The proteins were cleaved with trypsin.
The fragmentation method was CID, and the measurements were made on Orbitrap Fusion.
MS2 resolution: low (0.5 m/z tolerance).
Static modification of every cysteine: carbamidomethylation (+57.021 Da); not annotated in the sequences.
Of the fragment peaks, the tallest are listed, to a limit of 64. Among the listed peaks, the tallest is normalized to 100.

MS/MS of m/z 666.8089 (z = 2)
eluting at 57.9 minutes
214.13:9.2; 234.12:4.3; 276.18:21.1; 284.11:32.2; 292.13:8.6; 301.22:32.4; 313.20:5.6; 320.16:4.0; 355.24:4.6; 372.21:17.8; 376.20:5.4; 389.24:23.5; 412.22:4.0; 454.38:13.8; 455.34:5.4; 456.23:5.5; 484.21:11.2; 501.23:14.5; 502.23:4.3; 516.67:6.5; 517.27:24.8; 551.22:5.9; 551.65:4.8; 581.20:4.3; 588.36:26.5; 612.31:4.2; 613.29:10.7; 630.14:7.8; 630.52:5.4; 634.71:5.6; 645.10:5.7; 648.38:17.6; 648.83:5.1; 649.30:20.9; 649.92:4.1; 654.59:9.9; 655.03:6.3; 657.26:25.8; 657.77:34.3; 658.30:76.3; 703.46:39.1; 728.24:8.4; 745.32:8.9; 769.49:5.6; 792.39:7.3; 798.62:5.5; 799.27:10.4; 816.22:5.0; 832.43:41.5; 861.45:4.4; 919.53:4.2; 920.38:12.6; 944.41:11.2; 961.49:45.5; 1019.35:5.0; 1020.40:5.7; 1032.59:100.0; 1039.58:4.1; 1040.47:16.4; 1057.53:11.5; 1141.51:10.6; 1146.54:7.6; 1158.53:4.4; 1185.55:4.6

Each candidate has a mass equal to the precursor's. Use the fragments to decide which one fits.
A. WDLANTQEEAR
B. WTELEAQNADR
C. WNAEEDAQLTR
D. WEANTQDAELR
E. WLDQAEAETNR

Answer: C (WNAEEDAQLTR). Matched b and y ions by option: 3 for A, 2 for B, 19 for C, 4 for D and 3 for E.

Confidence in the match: very high
Ion assignments: y2 = 276.18, b2-NH3 = 284.11, b2 = 301.22, b3-NH3 = 355.24, b3 = 372.21, y3 = 389.24, b4-NH3 = 484.21, b4 = 501.23, b4 isotope = 502.23, y4 = 517.27, y5 = 588.36, b5-H2O = 612.31, b5-NH3 = 613.29, b5 = 630.14, p-H2O²⁺ = 658.30, y6 = 703.46, b6-NH3 = 728.24, b6 = 745.32, b7-NH3 = 799.27, b7 = 816.22, y7 = 832.43, b8 = 944.41, y8 = 961.49, y9 = 1032.59, b9-H2O = 1039.58, b9-NH3 = 1040.47, b9 = 1057.53, b10-NH3 = 1141.51, y10 = 1146.54, b10 = 1158.53